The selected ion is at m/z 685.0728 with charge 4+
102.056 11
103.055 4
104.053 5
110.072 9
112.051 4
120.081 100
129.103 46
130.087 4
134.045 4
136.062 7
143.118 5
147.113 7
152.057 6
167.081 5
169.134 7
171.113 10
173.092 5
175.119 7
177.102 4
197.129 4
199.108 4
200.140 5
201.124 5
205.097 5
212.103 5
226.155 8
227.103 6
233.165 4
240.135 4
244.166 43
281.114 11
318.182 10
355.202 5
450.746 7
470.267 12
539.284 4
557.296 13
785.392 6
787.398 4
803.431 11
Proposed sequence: unassigned

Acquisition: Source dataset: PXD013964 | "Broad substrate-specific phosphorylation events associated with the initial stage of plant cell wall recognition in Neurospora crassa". The sample comes from Neurospora crassa. Sample details: strain: FGSC 2489; genotype: wild type; medium: Vogel's salts, pre-grown on 2% sucrose; treatment: D-glucose; dose: 2 mM; time: 2 minute; extract: IMAC phosphopeptide enrichment. Instrument: Q Exactive.